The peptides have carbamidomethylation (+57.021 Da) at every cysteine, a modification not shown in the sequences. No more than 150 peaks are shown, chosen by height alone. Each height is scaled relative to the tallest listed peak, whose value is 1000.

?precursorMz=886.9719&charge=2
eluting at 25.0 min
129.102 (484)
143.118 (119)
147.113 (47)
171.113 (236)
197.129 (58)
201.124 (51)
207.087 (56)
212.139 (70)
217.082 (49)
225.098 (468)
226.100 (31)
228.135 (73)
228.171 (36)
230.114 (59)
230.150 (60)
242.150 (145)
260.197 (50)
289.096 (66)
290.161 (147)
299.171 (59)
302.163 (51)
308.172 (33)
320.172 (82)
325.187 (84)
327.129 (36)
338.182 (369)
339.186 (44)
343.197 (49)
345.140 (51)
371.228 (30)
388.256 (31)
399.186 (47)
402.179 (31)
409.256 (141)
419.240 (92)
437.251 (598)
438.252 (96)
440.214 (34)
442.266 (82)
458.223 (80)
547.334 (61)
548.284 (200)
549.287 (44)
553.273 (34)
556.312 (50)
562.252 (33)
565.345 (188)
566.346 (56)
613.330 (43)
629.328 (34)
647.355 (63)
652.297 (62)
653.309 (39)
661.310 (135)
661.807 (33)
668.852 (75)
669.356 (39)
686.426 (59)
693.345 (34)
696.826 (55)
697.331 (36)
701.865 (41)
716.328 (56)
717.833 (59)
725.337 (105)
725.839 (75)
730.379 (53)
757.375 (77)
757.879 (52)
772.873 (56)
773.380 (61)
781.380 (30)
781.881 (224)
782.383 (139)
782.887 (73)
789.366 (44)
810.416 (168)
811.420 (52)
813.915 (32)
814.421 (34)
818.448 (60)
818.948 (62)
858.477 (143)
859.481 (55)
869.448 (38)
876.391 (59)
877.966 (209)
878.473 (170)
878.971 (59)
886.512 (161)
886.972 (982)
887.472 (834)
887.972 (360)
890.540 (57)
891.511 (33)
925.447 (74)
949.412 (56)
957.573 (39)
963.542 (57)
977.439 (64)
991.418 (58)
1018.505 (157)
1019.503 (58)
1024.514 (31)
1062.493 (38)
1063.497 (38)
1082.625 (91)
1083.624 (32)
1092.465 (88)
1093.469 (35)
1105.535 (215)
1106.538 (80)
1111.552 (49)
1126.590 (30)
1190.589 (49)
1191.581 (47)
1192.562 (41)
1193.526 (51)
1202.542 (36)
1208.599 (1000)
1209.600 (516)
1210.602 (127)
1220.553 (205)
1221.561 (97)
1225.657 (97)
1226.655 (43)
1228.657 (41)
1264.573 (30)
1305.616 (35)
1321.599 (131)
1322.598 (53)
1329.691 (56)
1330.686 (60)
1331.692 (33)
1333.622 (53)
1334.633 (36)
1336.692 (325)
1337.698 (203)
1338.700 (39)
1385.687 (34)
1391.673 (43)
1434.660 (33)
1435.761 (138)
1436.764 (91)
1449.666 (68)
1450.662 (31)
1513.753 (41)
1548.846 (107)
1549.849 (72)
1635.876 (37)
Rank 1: HSLVKPSVDYVCQLK
Probability: 99%
Modified residues: only the fixed ones
Explained intensity: 63%
From protein: Glutathione S-transferase LANCL1 (LANCL1, O43813)
Organism: Homo sapiens
Neutral mass: 1771.929 Da
Annotation: y1-H2O 129.102 | y1 147.113 | SL internal 201.124 | b2-H2O 207.087 | b2 225.098 | b2 M+1 226.100 | VK internal 228.171 | QL internal 242.150 | y2 260.197 | CQ internal 289.096 | b3-H2O 320.172 | b3 338.182 | b3 M+1 339.186 | y3-NH3 371.228 | y3 388.256 | PSVD internal 399.186 | CQL internal 402.179 | a4 409.256 | b4-H2O 419.240 | b4 437.251 | b4 M+1 438.252 | b5-H2O 547.334 | y4 548.284 | y4 M+1 549.287 | PSVDY internal 562.252 | b5 565.345 | b5 M+1 566.346 | b11^2 613.330 | y5 647.355 | y11^2 668.852 | y11^2 M+1 669.356 | b12^2 693.345 | b13^2 757.375 | b13^2 M+1 757.879 | y6 810.416 | y6 M+1 811.420 | b14^2 813.915 | b14^2 M+1 814.421 | y14^2 818.448 | y14^2 M+1 818.948 | precursor-H2O^2 877.966 | precursor-H2O^2 M+1 878.473 | precursor-H2O^2 M+2 878.971 | precursor^2 886.972 | precursor^2 M+1 887.472 | precursor^2 M+2 887.972 | y7 925.447 | y8 1024.514 | y9 1111.552 | b10 1126.590 | y10-H2O 1190.589 | y10 1208.599 | y10 M+1 1209.600 | y10 M+2 1210.602 | b11 1225.657 | b11 M+1 1226.655 | y11 1336.692 | y11 M+1 1337.698 | y11 M+2 1338.700 | b12 1385.687 | y12 1435.761 | y12 M+1 1436.764 | b13 1513.753 | y13 1548.846 | y13 M+1 1549.849 | y14 1635.876

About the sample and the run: The origin of the sample is Homo sapiens. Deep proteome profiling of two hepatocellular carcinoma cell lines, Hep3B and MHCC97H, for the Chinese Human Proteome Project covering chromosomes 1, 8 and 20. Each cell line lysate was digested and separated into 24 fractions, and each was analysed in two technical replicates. Experimental condition: run type: fraction series; strain: Hep3B; material: cells; health: hepatocellular carcinoma; method: Q Exactive, data-dependent LC-MS/MS; fraction: fraction 9. The method of fragmentation was HCD.